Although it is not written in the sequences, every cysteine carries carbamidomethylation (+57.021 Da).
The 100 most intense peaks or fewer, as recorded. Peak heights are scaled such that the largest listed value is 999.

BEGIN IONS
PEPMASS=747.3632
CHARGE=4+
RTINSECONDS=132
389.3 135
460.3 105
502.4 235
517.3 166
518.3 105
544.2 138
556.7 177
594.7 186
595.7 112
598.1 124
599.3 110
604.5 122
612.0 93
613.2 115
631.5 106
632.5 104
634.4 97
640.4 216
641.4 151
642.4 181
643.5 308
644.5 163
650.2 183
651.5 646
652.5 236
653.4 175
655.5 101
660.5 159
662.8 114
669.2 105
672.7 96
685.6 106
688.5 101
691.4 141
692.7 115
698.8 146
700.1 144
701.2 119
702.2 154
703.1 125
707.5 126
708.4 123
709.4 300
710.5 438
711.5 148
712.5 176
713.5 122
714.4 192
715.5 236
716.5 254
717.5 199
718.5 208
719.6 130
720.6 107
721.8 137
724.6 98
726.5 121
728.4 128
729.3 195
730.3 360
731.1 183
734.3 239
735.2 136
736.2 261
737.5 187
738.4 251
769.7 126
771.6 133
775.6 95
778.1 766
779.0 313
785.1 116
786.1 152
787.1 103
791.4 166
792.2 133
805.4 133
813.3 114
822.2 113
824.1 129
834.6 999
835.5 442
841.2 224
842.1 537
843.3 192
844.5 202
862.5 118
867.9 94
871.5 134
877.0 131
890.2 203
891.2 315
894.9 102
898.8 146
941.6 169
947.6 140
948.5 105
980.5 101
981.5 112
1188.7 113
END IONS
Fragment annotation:
389.3  y3
502.4  y4
730.3  y6
980.5  y8
778.1  y14 2+
834.6  y15 2+
891.2  y16 2+
941.6  y17 2+
947.6  b17 2+
731.1  y6 M+1
Proposed peptide: VW[Oxidation]TDEESNQTIIAGM[Oxidation]GELHLDIIVDR, probability 0.55
Precursor neutral mass: 2985.424 Da

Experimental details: The digesting enzyme was trypsin. Instrument used: LTQ Orbitrap Velos. Fragments were measured at unit resolution, so match them within 0.5 m/z.